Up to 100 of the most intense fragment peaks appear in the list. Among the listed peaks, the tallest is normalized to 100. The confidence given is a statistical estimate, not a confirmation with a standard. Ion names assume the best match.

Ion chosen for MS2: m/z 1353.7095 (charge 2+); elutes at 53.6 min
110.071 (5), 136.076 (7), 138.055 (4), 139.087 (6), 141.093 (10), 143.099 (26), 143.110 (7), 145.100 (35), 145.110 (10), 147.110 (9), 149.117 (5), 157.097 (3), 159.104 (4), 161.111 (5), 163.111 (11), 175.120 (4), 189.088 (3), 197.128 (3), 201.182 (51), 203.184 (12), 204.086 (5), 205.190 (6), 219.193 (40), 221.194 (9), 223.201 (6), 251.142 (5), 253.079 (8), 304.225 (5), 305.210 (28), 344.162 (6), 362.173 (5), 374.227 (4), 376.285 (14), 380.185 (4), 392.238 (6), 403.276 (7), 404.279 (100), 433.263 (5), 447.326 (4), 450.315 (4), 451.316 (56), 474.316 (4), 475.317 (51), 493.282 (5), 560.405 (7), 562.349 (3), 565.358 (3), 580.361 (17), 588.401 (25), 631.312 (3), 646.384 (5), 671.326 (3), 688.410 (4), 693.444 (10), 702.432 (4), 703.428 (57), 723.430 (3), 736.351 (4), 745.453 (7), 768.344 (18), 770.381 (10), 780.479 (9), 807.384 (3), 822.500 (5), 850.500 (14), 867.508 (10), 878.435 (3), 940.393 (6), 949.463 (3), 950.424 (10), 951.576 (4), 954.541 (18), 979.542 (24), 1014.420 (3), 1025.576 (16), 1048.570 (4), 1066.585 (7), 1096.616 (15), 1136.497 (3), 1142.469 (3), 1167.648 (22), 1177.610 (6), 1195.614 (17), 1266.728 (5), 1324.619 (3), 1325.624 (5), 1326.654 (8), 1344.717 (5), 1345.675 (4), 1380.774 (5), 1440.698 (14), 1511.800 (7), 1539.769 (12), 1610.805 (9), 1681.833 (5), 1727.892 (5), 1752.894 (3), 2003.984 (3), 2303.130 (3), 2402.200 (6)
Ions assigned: 305.210 [tag ion]; 376.285 [a1]; 404.279 [b1]; 447.326 [a2]; 451.316 [y1]; 475.317 [b2]; 560.405 [a3]; 562.349 [y2-H2O]; 580.361 [y2]; 588.401 [b3]; 693.444 [y3]; 703.428 [b4]; 780.479 [y4]; 822.500 [a5]; 850.500 [b5]; 867.508 [y5]; 954.541 [y6]; 979.542 [b6]; 1025.576 [y7]; 1048.570 [b7-H2O]; 1066.585 [b7]; 1096.616 [y8]; 1167.648 [y9]; 1177.610 [b8-H2O]; 1195.614 [b8]; 1266.728 [y10]; 1326.654 [b9]; 1344.717 [precursor-H2O 2+]; 1380.774 [y11]; 1440.698 [b10]; 1511.800 [y12]; 1539.769 [b11]; 1610.805 [b12]; 1681.833 [b13]; 1727.892 [y14]; 1752.894 [b14]; 2003.984 [y16]; 2303.130 [y19]
Peptide: [iTRAQ8plex]-VALDFESEMNVAAASSSLEK[iTRAQ8plex]
Conf.: 0.99
Alternative assignments: nothing close
Formula: C103[13C]14H192N28[15N]2O40S
Theoretical neutral mass: 2705.4043 Da
Precursor mass error: +0.0 ppm
Termini: one end was not made by the enzyme
Order taken from the database: none

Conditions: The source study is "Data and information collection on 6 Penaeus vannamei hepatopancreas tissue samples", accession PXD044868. This one is from Penaeus vannamei. Recorded for this sample: material: hepatopancreas; treatment: white spot syndrome virus infection; time: 12 h post infection. Digestion protease: trypsin. MS used: Q Exactive HF.